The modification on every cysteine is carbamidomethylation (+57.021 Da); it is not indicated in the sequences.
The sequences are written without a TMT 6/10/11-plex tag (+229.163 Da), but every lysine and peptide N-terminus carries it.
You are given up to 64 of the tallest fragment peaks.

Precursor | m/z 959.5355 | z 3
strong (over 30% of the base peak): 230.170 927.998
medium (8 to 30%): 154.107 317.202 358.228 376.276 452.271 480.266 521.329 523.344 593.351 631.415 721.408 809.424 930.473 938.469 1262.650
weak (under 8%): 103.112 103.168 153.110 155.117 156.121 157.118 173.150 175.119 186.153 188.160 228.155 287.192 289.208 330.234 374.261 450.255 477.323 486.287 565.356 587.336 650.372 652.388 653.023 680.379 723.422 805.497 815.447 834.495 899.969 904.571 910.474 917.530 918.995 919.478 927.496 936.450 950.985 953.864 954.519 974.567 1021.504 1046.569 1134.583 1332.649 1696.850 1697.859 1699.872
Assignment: QQTLDDLQAEEDKVNTLTK
Probability: 99%
Alternatives: nothing close
Modified residues: only the fixed ones
Theoretical neutral mass: 2875.5747 Da
Precursor mass error: +3.5 ppm
Cleavages seen: 10 of 18
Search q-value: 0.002
Observed mass: 2875.585 Da
Cleavage: one end was not made by the enzyme
Residues whose order the peaks leave open: L4-D5, L7-D12, N15-L17
Peak assignments: whole tag 230.170, y3-NH3++ 287.192, a1 330.234, b1 358.228, y1 376.276, y2 477.323, b2 486.287, b3 587.336, y7++ 631.415, y5 805.497, b5 815.447, y6 904.571, b6 930.473, parent-NH3+++ 953.864

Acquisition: The sample was taken from Mus musculus. Experimental condition: strain: C57BL/6 background; material: tibialis anterior muscle; health: mixed: healthy and Duchenne muscular dystrophy models; time: 80 weeks of age; multiplexed genotypes: wild type, mdx, mdx52 (3 mice each); fraction: IEF fraction 36. The proteins were cleaved with trypsin. Fragmentation was carried out by HCD, with Q Exactive as the instrument.